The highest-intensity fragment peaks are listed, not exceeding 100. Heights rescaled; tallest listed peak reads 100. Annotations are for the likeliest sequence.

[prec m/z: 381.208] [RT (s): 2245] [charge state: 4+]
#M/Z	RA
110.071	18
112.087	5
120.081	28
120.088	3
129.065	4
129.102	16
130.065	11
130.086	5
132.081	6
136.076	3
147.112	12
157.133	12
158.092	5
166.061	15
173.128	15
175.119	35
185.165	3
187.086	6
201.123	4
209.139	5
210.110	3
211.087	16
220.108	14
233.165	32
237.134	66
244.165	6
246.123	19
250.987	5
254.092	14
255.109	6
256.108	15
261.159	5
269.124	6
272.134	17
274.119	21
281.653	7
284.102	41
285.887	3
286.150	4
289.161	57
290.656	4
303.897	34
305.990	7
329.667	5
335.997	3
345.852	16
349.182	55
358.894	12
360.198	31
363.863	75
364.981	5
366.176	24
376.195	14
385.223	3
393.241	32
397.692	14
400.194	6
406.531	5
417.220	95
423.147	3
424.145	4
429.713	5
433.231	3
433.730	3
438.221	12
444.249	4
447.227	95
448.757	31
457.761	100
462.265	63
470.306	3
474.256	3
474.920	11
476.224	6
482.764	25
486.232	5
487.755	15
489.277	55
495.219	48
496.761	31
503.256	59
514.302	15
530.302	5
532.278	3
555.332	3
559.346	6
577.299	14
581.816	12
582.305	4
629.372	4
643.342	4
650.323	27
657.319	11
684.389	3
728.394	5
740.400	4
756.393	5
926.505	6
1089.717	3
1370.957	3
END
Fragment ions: 110.071 immonium H, 112.087 immonium R-NH3, 129.065 int(GA), 158.092 y1-NH3, 175.119 y1, 209.139 a2, 237.134 b2, 272.134 y2-NH3, 286.150 int(ER), 289.161 y2, 360.198 y3, 366.176 b3, 393.241 y7^2, 400.194 y4-NH3, 417.220 y4, 438.221 b7-H2O^2, 447.227 b7^2, 448.757 y8-H2O^2, 457.761 y8^2, 474.920 y12^3, 487.755 b8-H2O^2, 495.219 b4, 496.761 b8^2, 514.302 y9^2, 530.302 y5, 581.816 b10^2, 629.372 y6, 643.342 y11^2
What it could be:
#1 VHEEIERVIGANR	99%
Protein match: Cytochrome P450 2U1 (CYP2U1, Q7Z449)
Organism: Homo sapiens
Neutral mass: 1520.803 Da
Order not fixed by the main ion series: none

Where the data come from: The sample material stems from Homo sapiens. The peptides result from digestion with trypsin. MS2 fragmentation method: HCD.